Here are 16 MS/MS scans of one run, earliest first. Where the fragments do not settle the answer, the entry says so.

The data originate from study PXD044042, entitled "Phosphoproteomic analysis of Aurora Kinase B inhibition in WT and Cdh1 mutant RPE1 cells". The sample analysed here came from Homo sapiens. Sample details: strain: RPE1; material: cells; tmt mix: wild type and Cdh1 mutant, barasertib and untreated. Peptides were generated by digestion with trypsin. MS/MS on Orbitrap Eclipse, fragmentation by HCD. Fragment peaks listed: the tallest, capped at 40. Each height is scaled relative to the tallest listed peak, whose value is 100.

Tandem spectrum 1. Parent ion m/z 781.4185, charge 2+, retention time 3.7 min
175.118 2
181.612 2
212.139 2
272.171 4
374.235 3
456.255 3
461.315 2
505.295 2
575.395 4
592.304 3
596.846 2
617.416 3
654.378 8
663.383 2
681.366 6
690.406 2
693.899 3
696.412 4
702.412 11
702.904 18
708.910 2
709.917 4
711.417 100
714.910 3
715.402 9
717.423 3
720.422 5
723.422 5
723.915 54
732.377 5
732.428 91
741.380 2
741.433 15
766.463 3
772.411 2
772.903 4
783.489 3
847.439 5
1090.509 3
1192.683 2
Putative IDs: {"[TMTpro]-RRPS[Phospho]PQPSPR": "99%"}
Share of listed intensity explained: 32%
Bonds covered: 6 of 9
Source protein: Serine/arginine repetitive matrix protein 2 (SRRM2, Q9UQ35)
Location: 2699-2708
Fragment matches: {"732.428": "parent-98(2+)", "681.366": "y6", "847.439": "y8-98", "272.171": "y2", "772.903": "parent-17(2+)", "783.489": "b4-98", "617.416": "b2", "456.255": "y4", "772.411": "parent-18(2+)", "1192.683": "b8-98", "175.118": "y1", "461.315": "b1", "596.846": "b8-98(2+)"}

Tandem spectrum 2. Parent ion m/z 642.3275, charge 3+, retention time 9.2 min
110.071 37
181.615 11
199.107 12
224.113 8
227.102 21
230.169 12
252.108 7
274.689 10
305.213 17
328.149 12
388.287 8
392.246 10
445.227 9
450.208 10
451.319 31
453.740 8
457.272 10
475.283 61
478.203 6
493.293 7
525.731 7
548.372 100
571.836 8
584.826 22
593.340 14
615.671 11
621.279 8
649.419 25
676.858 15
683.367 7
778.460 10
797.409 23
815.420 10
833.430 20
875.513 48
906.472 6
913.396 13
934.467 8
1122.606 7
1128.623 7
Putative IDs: {"[TMTpro]-ST[Phospho]PENHPETPK[TMTpro]": "99%"}
Share of listed intensity explained: 68%
Bonds covered: 8 of 10
Source protein: Nipped-B-like protein (NIPBL, Q6KC79)
Location: 591-601
Fragment matches: {"548.372": "y2", "475.283": "b2-98", "875.513": "y5", "110.071": "imm H", "451.319": "y1", "649.419": "y3", "227.102": "int. PE", "305.213": "cleaved tag", "676.858": "y9(2+)", "913.396": "b5", "328.149": "int. PET", "199.107": "int. TP", "778.460": "y4", "815.420": "b5-98", "392.246": "b1", "274.689": "y2(2+)", "224.113": "int. NH-28", "252.108": "int. NH", "525.731": "b6(2+)", "478.203": "int. PENH"}

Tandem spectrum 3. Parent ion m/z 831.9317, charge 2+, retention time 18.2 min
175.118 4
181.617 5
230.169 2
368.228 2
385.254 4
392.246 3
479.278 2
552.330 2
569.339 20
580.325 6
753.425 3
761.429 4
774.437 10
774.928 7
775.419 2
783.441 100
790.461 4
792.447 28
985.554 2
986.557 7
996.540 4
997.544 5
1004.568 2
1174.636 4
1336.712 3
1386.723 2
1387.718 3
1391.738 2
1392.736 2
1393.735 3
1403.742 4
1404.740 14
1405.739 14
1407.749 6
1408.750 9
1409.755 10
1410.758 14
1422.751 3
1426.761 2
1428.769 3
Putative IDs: {"[TMTpro]-SSTPLHS[Phospho]PSPIR": "99%"}
Share of listed intensity explained: 17%
Bonds covered: 7 of 11
Source protein: BAG family molecular chaperone regulator 3 (BAG3, O95817)
Location: 283-294
Fragment matches: {"569.339": "y5", "580.325": "b3", "175.118": "y1", "385.254": "y3", "996.540": "b7-98", "790.461": "b5", "392.246": "b1", "479.278": "b2", "985.554": "y9-98", "552.330": "a3", "775.419": "y7-98", "368.228": "y3-17"}

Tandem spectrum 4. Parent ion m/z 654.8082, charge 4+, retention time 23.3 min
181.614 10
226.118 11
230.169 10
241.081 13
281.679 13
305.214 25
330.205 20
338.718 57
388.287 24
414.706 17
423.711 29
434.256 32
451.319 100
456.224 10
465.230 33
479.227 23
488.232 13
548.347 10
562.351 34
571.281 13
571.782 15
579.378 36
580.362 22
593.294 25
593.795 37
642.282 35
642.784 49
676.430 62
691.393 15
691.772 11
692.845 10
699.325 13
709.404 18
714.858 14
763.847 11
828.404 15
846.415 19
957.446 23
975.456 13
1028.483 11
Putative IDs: {"[TMTpro]-SRPTS[Phospho]EGS[Phospho]DIESTEPQK[TMTpro]": "40%", "[TMTpro]-SRPT[Phospho]SEGS[Phospho]DIESTEPQK[TMTpro]": "20%", "[TMTpro]-SRPT[Phospho]S[Phospho]EGSDIESTEPQK[TMTpro]": "15%"}
Fragment matches, assuming the first: {"451.319": "y1", "676.430": "y3", "338.718": "y3(2+)", "642.784": "b9-98(2+) 13C", "579.378": "y2", "642.282": "b9-98(2+)", "562.351": "y2-17", "305.214": "cleaved tag", "330.205": "y3-17(2+)", "281.679": "y2-17(2+)", "548.347": "b2"}

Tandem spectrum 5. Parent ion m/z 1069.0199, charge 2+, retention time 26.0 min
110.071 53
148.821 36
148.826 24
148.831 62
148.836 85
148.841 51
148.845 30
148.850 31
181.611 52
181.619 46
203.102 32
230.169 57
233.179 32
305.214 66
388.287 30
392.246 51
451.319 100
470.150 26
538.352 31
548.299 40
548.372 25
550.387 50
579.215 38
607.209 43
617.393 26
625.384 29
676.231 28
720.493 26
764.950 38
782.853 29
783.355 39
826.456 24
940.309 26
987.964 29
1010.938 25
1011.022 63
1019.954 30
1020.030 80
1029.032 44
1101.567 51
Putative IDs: {"[TMTpro]-SSS[Phospho]FGSVSTSSNSSK[TMTpro]": "65%", "[TMTpro]-SS[Phospho]SFGSVSTSSNSSK[TMTpro]": "20%", "[TMTpro]-SSSFGS[Phospho]VSTSSNSSK[TMTpro]": "10%"}
Source protein: Sorting nexin-16 (SNX16, P57768)
Location: 27-41
Fragment matches, assuming the first: {"451.319": "y1", "1020.030": "parent-98(2+)", "305.214": "cleaved tag", "392.246": "b1", "1101.567": "y8", "548.299": "b3-98", "538.352": "y2", "625.384": "y3", "826.456": "y5"}

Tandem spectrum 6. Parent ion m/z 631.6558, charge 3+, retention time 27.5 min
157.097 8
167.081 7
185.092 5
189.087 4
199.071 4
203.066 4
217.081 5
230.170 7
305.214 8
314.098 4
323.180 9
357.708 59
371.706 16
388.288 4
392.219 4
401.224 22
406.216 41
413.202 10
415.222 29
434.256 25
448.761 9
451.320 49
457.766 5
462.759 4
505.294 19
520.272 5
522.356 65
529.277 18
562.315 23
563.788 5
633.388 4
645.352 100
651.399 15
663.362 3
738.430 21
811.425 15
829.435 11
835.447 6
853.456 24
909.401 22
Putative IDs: {"[TMTpro]-EAGT[Phospho]PSLDSEAK[TMTpro]": "98%"}
Share of listed intensity explained: 63%
Bonds covered: 8 of 11
Source protein: B-cell CLL/lymphoma 9-like protein (BCL9L, Q86UU0)
Location: 126-137
Fragment matches: {"645.352": "b4-98", "522.356": "y2", "451.320": "y1", "434.256": "b1", "853.456": "y5", "562.315": "b3", "909.401": "b6-18", "738.430": "y4", "505.294": "b2", "651.399": "y3", "829.435": "b6-98", "413.202": "int. PSLD", "157.097": "int. PS-28", "305.214": "cleaved tag", "167.081": "int. PS-18", "835.447": "y5-18", "217.081": "int. SE", "185.092": "int. PS", "633.388": "y3-18", "203.066": "int. DS", "189.087": "int. SE-28", "199.071": "int. SE-18"}

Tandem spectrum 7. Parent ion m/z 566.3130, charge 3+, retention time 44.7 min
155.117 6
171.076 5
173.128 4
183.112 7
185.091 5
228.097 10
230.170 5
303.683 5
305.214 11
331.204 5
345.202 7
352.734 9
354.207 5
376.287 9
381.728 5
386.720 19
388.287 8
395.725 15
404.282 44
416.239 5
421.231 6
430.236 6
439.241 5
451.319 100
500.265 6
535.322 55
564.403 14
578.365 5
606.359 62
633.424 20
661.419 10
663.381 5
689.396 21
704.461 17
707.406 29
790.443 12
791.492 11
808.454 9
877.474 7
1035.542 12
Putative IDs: {"[TMTpro]-VMATTSAS[Phospho]LK[TMTpro]": "95%"}
Share of listed intensity explained: 74%
Bonds covered: 7 of 9
Source protein: CAP-Gly domain-containing linker protein 1 (CLIP1, P30622)
Location: 299-308
Fragment matches: {"451.319": "y1", "606.359": "b3", "535.322": "b2", "404.282": "b1", "707.406": "b4", "689.396": "b4-18", "633.424": "y3-98", "704.461": "y4-98", "564.403": "y2", "1035.542": "b8-98", "790.443": "b5-18", "791.492": "y5-98", "305.214": "cleaved tag", "808.454": "b5", "352.734": "y4-98(2+)", "376.287": "a1", "877.474": "b6-18", "578.365": "a3"}

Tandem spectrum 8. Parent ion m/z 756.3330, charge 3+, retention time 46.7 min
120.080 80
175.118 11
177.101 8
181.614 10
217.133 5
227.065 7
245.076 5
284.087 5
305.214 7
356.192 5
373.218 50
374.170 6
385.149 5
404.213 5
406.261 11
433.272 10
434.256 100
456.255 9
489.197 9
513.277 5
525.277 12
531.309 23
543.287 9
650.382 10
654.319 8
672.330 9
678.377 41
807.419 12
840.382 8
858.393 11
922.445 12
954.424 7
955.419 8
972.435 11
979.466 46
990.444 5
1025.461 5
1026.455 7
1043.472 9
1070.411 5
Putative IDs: {"[TMTpro]-EPFEDGFANGEEST[Phospho]PTR": "90%", "[TMTpro]-EPFEDGFANGEES[Phospho]TPTR": "5%"}
Share of listed intensity explained: 81%
Bonds covered: 9 of 16
Source protein: Solute carrier family 12 member 2 (SLC12A2, P55011)
Location: 253-269
Fragment matches, assuming the first: {"434.256": "b1", "120.080": "imm F", "373.218": "y3", "979.466": "b6", "678.377": "b3", "531.309": "b2", "807.419": "b4", "922.445": "b5", "858.393": "y8-98", "175.118": "y1", "972.435": "y9-98", "406.261": "a1", "650.382": "a3", "1043.472": "y10-98", "543.287": "y5-98", "456.255": "y4-98", "489.197": "int. PFED", "672.330": "y6-98", "227.065": "int. ED-18", "305.214": "cleaved tag", "374.170": "int. PFE", "356.192": "y3-17", "1070.411": "y9", "245.076": "int. ED"}

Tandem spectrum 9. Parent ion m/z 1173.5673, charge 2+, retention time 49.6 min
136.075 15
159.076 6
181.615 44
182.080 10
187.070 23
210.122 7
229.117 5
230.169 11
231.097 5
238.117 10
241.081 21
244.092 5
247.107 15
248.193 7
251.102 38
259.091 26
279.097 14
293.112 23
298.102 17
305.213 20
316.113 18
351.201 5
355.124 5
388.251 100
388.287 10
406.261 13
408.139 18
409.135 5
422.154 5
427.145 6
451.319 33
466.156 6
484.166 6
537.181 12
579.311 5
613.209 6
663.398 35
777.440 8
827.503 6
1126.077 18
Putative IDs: {"[TMTpro]-T[Phospho]PLLDEEEEENPDK[TMTpro]": "60%"}
Fragment matches: {"663.398": "y3", "451.319": "y1", "305.213": "cleaved tag", "777.440": "y4"}

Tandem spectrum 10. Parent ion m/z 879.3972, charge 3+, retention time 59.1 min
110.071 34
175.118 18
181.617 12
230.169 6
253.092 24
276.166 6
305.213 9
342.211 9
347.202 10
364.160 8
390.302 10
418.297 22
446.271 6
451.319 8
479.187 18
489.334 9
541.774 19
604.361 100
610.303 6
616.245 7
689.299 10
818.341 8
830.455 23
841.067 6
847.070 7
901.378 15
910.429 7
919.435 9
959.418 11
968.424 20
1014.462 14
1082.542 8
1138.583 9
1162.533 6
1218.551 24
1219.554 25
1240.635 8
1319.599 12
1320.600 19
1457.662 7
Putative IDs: {"[TMTpro]-IADPEHDHTGFLT[Phospho]EY[Phospho]VATR": "99%"}
Share of listed intensity explained: 79%
Bonds covered: 12 of 18
Source protein: Mitogen-activated protein kinase 3 (MAPK3, P27361)
Location: 190-208
Fragment matches: {"604.361": "b3", "110.071": "imm H", "1219.554": "y10-98 13C", "253.092": "int. HD", "1218.551": "y10-98", "830.455": "b5", "418.297": "b1", "541.774": "b7(2+)", "1320.600": "y11-98 13C", "175.118": "y1", "479.187": "int. DPEH", "901.378": "y7-98", "1014.462": "y8-98", "1319.599": "y11-98", "689.299": "y5", "390.302": "a1", "347.202": "y3", "305.213": "cleaved tag", "489.334": "b2", "818.341": "y6", "1082.542": "b7", "364.160": "int. PEH", "616.245": "int. PEHDH", "610.303": "b8(2+)", "276.166": "y2", "446.271": "y4"}

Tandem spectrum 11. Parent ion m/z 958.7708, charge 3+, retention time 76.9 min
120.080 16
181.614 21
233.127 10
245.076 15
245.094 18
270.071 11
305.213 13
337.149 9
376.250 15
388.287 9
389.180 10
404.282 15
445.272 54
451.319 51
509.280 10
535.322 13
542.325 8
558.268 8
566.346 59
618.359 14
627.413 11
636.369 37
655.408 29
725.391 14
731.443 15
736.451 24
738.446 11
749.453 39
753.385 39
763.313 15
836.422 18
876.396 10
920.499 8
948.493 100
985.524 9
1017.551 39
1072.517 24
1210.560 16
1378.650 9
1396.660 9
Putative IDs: {"[TMTpro]-AS[Phospho]PITNDGEDEFVPS[Phospho]DGLDK[TMTpro]": "99%"}
Share of listed intensity explained: 50%
Bonds covered: 6 of 19
Source protein: DNA topoisomerase 2-beta (TOP2B, Q02880)
Location: 1399-1418
Fragment matches: {"566.346": "y2", "445.272": "b2-98", "451.319": "y1", "1017.551": "y7-98", "753.385": "b4", "655.408": "b4-98", "736.451": "y4", "836.422": "b5-18", "120.080": "imm F", "376.250": "b1", "245.076": "int. ED", "725.391": "a4", "305.213": "cleaved tag", "509.280": "y7-98(2+)", "985.524": "b7-98", "920.499": "y6-98", "558.268": "y7(2+)", "542.325": "b3-98"}

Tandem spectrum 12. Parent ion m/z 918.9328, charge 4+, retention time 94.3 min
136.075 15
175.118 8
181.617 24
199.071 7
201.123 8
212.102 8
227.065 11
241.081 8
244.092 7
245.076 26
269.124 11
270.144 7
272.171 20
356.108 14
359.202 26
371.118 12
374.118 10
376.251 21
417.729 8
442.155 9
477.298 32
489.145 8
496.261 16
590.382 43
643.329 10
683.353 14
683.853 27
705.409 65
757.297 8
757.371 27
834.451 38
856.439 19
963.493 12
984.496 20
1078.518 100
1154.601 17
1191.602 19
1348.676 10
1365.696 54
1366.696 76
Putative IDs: {"[TMTpro]-ATLDEEDLVDS[Phospho]LSEGDAYPNGLQVNFHSPR": "45%", "[TMTpro]-ATLDEEDLVDSLS[Phospho]EGDAYPNGLQVNFHSPR": "40%", "[TMTpro]-ATLDEEDLVDSLSEGDAY[Phospho]PNGLQVNFHSPR": "10%"}
Source protein: Endothelin-converting enzyme 1 (ECE1, P42892)
Location: 24-53
Fragment matches, assuming the first: {"1078.518": "b7", "1366.696": "y12 13C", "705.409": "b4", "1365.696": "y12", "590.382": "b3", "834.451": "b5", "477.298": "b2", "757.371": "y6", "359.202": "y3", "245.076": "int. DE", "376.251": "b1", "272.171": "y2", "984.496": "y8", "1191.602": "b8", "856.439": "y7", "1154.601": "y10", "496.261": "y4", "136.075": "imm Y", "683.353": "y12(2+)", "356.108": "int. DEE-18", "963.493": "b6", "269.124": "int. PNG", "227.065": "int. DE-18", "1348.676": "y12-17", "643.329": "y5", "374.118": "int. DEE", "212.102": "int. PN", "201.123": "int. LS", "175.118": "y1", "489.145": "int. DEED", "244.092": "int. GDA"}

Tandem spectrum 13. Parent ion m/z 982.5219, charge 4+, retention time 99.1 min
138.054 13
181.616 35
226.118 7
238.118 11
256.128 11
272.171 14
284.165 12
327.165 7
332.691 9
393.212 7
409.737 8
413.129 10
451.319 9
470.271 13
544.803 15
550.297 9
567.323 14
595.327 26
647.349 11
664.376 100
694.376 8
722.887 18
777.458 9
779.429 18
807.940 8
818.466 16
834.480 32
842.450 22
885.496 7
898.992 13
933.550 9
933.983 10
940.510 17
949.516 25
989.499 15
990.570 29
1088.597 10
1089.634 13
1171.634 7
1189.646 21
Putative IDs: {"[TMTpro]-RLEDQAATPTGLGS[Phospho]LTPSAAGSTASLVGVGLPPPTPR": "85%", "[TMTpro]-RLEDQAATPTGLGSLT[Phospho]PSAAGSTASLVGVGLPPPTPR": "10%"}
Share of listed intensity explained: 83%
Bonds covered: 16 of 36
Source protein: KN motif and ankyrin repeat domain-containing protein 2 (KANK2, Q63ZY3)
Location: 134-170
Fragment matches, assuming the first: {"664.376": "y6", "834.480": "y8", "990.570": "y10", "595.327": "b8(2+)", "949.516": "b16-98(2+)", "842.450": "b14-98(2+)", "1189.646": "b8", "722.887": "b11(2+)", "779.429": "b12(2+)", "818.466": "b4", "989.499": "b16-18(2+)", "544.803": "b7(2+)", "567.323": "y5", "272.171": "y2", "1089.634": "y11", "470.271": "y4", "898.992": "b15-98(2+)", "284.165": "y5(2+)", "256.128": "int. PTG", "647.349": "y6-17", "238.118": "int. PTG-18", "1088.597": "b7", "332.691": "y6(2+)", "550.297": "y5-17", "933.550": "y9", "777.458": "y7", "807.940": "b13(2+)", "694.376": "b10(2+)", "409.737": "b4(2+)", "1171.634": "b8-18", "327.165": "int. PSAA", "393.212": "int. PPPT"}

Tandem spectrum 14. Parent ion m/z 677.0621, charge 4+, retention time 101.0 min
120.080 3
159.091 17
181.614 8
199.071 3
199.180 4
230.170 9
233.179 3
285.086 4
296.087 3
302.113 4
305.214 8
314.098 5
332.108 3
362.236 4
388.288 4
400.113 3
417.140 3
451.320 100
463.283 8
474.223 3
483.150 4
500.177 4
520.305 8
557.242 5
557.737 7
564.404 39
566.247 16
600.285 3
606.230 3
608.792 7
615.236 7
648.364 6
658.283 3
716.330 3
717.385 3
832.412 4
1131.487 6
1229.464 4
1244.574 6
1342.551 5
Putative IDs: {"[TMTpro]-GTGQS[Phospho]DDS[Phospho]DIWDDTALIK[TMTpro]": "99%"}
Share of listed intensity explained: 65%
Bonds covered: 6 of 17
Source protein: Survival motor neuron protein (SMN1, Q16637)
Location: 24-41
Fragment matches: {"451.320": "y1", "564.404": "y2", "159.091": "imm W", "520.305": "b3", "463.283": "b2", "305.214": "cleaved tag", "648.364": "b4", "314.098": "int. DDT-18", "1342.551": "b10-98", "302.113": "int. WD", "1229.464": "b9-98", "832.412": "b6-98", "362.236": "b1", "332.108": "int. DDT", "717.385": "b5-98", "417.140": "int. WDD"}

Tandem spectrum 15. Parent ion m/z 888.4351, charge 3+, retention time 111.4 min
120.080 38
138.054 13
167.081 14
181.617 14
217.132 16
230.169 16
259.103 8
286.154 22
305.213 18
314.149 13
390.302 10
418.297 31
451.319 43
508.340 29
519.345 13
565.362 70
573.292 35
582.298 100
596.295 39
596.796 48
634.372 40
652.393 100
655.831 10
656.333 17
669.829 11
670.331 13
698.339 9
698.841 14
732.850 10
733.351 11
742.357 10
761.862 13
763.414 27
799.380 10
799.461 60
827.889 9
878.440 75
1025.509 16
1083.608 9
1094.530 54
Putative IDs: {"[TMTpro]-LTDEDFS[Phospho]PFGSGGGLFSGGK[TMTpro]": "99%"}
Share of listed intensity explained: 58%
Bonds covered: 12 of 19
Fragment matches: {"652.393": "y4", "878.440": "b5", "565.362": "y3", "799.461": "y5", "1094.530": "b7-98", "451.319": "y1", "634.372": "b3", "120.080": "imm F", "418.297": "b1", "508.340": "y2", "763.414": "b4", "305.213": "cleaved tag", "1025.509": "b6", "519.345": "b2", "390.302": "a1", "1083.608": "y9", "259.103": "int. GSGG"}

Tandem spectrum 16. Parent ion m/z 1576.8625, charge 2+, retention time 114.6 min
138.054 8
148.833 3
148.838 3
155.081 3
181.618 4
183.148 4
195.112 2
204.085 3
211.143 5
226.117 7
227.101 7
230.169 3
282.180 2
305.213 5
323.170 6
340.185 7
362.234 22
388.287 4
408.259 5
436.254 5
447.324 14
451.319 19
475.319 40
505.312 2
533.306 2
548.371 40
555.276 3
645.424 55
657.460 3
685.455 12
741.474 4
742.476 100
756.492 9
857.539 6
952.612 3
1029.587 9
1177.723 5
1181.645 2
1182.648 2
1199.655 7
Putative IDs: {"[TMTpro]-GIPLATGDTS[Phospho]PEPELLPGAPLPPPK[TMTpro]": "75%", "[TMTpro]-GIPLATGDT[Phospho]SPEPELLPGAPLPPPK[TMTpro]": "20%"}
Source protein: Eukaryotic translation initiation factor 3 subunit G (EIF3G, O75821)
Location: 33-57
Fragment matches, assuming the first: {"742.476": "y4", "645.424": "y3", "475.319": "b2", "548.371": "y2", "362.234": "b1", "451.319": "y1", "447.324": "a2", "685.455": "b4", "756.492": "b5", "1029.587": "b8", "227.101": "int. PE", "1199.655": "b10-98", "340.185": "int. PEL", "226.117": "int. PGA", "323.170": "int. PGAP", "857.539": "b6", "305.213": "cleaved tag", "436.254": "int. PGAPL", "1177.723": "y9", "211.143": "int. IP", "183.148": "int. IP-28", "952.612": "y6", "657.460": "a4", "555.276": "int. PLATGD", "155.081": "int. PG", "195.112": "int. PP", "533.306": "int. PGAPLP", "282.180": "int. PLA"}